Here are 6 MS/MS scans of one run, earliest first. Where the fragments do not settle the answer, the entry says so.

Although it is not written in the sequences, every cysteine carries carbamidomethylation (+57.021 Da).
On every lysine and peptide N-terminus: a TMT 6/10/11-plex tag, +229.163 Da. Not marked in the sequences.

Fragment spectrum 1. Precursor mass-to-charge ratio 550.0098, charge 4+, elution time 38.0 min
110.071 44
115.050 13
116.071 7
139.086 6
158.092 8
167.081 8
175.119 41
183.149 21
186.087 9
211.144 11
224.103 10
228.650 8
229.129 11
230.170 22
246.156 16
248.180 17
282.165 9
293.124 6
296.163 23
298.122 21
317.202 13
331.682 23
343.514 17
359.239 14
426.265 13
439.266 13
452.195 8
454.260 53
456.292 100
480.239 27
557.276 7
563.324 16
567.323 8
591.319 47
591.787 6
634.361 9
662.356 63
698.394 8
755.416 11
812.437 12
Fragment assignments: 175.119 y1 +R, 246.156 y2 +A, 359.239 y3 +L, 456.292 y4 +P, 228.650 y4^2+, 698.394 y7 +GGQ, 755.416 y8 +G, 812.437 y9 +G, 317.202 b1 +S, 454.260 b2 +H, 591.319 b3 +H, 296.163 b3^2+, 662.356 b4 +A, 331.682 b4^2+, 158.092 y1-NH3, 229.129 y2-NH3, 439.266 y4-NH3, 567.323 y5-NH3, 480.239 b7-H3PO4^2+, 557.276 b9-H3PO4^2+, 426.265 a2, 563.324 a3, 634.361 a4, 115.050 int GG, 183.149 int PL-CO, 186.087 int GQ, 211.144 int PL, 110.071 immonium H, 230.170 whole tag
Candidate: SHHAPMS[Phospho]PGSSGGGGQPLAR - 0.98

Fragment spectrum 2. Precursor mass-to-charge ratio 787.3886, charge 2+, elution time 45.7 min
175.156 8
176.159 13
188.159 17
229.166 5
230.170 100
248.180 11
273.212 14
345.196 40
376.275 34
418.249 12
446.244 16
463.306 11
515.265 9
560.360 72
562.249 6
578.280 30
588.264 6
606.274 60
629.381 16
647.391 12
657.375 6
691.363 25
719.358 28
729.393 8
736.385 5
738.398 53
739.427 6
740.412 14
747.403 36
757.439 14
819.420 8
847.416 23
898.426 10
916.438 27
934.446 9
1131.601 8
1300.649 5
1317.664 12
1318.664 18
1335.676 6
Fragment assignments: 376.275 y1 +K, 463.306 y2 +S, 560.360 y3 +P, 345.196 b1 +D, 446.244 b2 +T, 606.274 b3 +C, 719.358 b4 +I, 847.416 b5 +Q, 629.381 y4-H3PO4, 757.439 y5-H3PO4, 1131.601 y8-H3PO4, 588.264 b3-H2O, 916.438 b6-H3PO4, 418.249 a2, 578.280 a3, 691.363 a4, 819.420 a5, 738.398 precursor-H3PO4^2+, 230.170 whole tag
Candidate: DTCIQS[Phospho]PSK - 0.99

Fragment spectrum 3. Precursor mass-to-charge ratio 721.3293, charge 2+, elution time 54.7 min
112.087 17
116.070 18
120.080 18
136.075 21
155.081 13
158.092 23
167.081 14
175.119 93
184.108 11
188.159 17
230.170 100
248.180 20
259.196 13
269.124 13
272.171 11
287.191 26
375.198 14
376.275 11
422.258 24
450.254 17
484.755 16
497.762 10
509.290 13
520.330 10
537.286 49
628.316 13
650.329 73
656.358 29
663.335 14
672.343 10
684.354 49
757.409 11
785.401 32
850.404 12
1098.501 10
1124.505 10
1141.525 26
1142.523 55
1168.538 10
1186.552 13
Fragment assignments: 175.119 y1 +R, 375.198 y3 +AE, 287.191 b1 +G, 450.254 b2 +Y, 537.286 b3 +S, 684.354 b4 +F, 785.401 b5 +T, 158.092 y1-NH3, 259.196 a1, 422.258 a2, 509.290 a3, 656.358 a4, 757.409 a5, 672.343 precursor-H3PO4^2+, 112.087 immonium R-NH3, 120.080 immonium F, 136.075 immonium Y, 230.170 whole tag
Candidate: GYSFTTT[Phospho]AER - 0.70; GYSFTT[Phospho]TAER - 0.25

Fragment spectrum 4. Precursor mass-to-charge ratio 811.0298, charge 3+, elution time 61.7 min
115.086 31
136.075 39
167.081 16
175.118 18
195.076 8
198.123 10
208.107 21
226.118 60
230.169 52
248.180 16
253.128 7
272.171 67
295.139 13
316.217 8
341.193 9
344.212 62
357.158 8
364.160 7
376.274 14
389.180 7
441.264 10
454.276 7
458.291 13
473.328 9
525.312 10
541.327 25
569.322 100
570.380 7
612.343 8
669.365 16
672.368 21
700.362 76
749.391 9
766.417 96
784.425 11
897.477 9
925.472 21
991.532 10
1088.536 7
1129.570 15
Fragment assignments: 175.118 y1 +R, 272.171 y2 +P, 344.212 b1 +N, 441.264 b2 +P, 569.322 b3 +Q, 700.362 b4 +M, 925.472 b6 +PQ, 1088.536 b7 +Y, 341.193 y3-H3PO4, 454.276 y4-H3PO4, 525.312 y5-H3PO4, 612.343 y6-H3PO4, 669.365 y7-H3PO4, 766.417 y8-H3PO4, 991.532 y10-H3PO4, 316.217 a1, 541.327 a3, 672.368 a4, 897.477 a6, 198.123 int PQ-CO, 226.118 int PQ, 357.158 int PQM, 389.180 int PQY, 136.075 immonium Y, 230.169 whole tag
Candidate: NPQMPQYSS[Phospho]PQPGSALS[Phospho]PR - 0.80; NPQMPQYS[Phospho]SPQPGSALS[Phospho]PR - 0.15

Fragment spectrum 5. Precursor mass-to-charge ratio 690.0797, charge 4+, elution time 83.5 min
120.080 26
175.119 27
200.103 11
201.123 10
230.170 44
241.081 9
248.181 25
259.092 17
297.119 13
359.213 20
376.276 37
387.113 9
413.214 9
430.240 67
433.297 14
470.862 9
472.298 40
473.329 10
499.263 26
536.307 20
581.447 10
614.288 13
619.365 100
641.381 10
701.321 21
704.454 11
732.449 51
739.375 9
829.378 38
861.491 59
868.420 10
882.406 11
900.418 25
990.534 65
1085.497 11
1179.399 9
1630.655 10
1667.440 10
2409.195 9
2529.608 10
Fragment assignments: 175.119 y1 +R, 430.240 y4 +PSA, 359.213 b1 +E, 472.298 b2 +L, 619.365 b3 +F, 732.449 b4 +I, 861.491 b5 +E, 990.534 b6 +E, 413.214 y4-NH3, 499.263 y5-H3PO4, 614.288 y6-H3PO4, 701.321 y7-H3PO4, 829.378 y9-H3PO4, 900.418 y10-H3PO4, 1085.497 y12-H3PO4, 704.454 a4, 200.103 int QA, 241.081 int EE-H2O, 259.092 int EE, 120.080 immonium F, 230.170 whole tag
Candidate: ELFIEEIQAGSQGQAGASDS[Phospho]PSAR - 0.99

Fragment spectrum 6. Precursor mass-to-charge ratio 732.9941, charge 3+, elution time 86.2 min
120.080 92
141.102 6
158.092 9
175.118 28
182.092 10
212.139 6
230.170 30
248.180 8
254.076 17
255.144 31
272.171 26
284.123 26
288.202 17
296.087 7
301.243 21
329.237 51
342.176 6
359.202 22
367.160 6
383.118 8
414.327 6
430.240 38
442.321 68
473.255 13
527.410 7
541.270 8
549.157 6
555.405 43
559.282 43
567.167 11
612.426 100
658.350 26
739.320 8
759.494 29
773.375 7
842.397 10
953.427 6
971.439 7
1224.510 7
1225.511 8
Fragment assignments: 175.118 y1 +R, 272.171 y2 +P, 359.202 y3 +S, 430.240 y4 +A, 559.282 y5 +E, 658.350 y6 +V, 773.375 y7 +D, 329.237 b1 +V, 442.321 b2 +L, 555.405 b3 +L, 612.426 b4 +G, 759.494 b5 +F, 158.092 y1-NH3, 255.144 y2-NH3, 342.176 y3-NH3, 541.270 y5-H2O, 842.397 y8-H3PO4, 971.439 y9-H3PO4, 301.243 a1, 414.327 a2, 527.410 a3, 120.080 immonium F, 230.170 whole tag
Candidate: VLLGFS[Phospho]SDES[Phospho]DVEASPR - 0.50; VLLGFSS[Phospho]DES[Phospho]DVEASPR - 0.45

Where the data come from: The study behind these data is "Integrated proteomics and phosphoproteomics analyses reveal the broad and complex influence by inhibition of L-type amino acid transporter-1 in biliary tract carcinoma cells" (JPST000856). Sample: Homo sapiens. Proteins were subjected to digestion with trypsin. Acquisition was done on Q Exactive.